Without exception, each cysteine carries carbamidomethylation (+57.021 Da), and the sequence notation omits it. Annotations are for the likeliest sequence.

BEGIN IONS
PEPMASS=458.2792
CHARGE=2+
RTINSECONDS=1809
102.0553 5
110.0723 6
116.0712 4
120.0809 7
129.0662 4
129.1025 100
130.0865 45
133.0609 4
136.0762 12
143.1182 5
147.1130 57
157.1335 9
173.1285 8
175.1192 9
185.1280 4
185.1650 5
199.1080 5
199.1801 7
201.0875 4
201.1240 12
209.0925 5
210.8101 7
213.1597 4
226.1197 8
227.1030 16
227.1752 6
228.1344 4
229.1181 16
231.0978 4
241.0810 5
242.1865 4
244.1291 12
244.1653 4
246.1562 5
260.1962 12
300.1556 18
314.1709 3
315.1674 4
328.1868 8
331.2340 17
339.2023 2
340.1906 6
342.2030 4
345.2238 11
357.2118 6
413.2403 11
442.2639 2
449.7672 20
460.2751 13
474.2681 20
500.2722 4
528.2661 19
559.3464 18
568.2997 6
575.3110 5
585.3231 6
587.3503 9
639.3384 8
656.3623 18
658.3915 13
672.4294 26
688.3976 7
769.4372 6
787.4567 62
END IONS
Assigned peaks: {"y1": 147.1130, "y2": 260.1962, "y3": 331.2340, "y4": 460.2751, "y5": 559.3464, "y6": 672.4294, "y7": 787.4567, "b2": 244.1291, "b3": 357.2118, "b5": 585.3231, "b6": 656.3623, "b7": 769.4372, "y1-18": 129.1025, "y1-17": 130.0865, "y2-18": 242.1865, "y4-18": 442.2639, "b2-18": 226.1197, "b2-17": 227.1030, "b3-18": 339.2023, "b3-17": 340.1906, "b5-17": 568.2997, "b6-17": 639.3384, "parent-17^2": 449.7672, "int AI-28": 157.1335, "int AI": 185.1280, "int IV-28": 185.1650, "int EA": 201.0875, "int DI-28": 201.1240, "int IV": 213.1597, "int DI": 229.1181, "int VEA": 300.1556, "int EAI": 314.1709, "int DIV": 328.1868, "int IVE": 342.2030, "int IVEA": 413.2403, "imm E": 102.0553}
Top candidate: KDIVEAIK
Probability: 99%
Modifications: none
Elemental formula: C41H74N10O13
Monoisotopic mass: 914.5437 Da
Matched intensity: 74%
Bonds covered: 7 of 7
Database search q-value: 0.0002
Observed mass: 914.544 Da
Order not fixed by the main ion series: none
Likely also present: EEALEVAR/2 at m/z 458.74, with y1 175.1192, y2 246.1562, y3 345.2238, y4 474.2681, y5 587.3503, y6 658.3915

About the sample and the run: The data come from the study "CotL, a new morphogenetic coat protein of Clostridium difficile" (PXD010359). Sample: Clostridioides difficile 630. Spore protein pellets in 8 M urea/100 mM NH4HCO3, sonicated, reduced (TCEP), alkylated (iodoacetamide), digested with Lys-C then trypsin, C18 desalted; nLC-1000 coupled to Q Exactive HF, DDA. Recorded for this sample: strain: 630; material: spores; extract: total spore proteins, urea 8 M. Proteins were digested with trypsin. Spectra were recorded on Q Exactive HF using HCD fragmentation.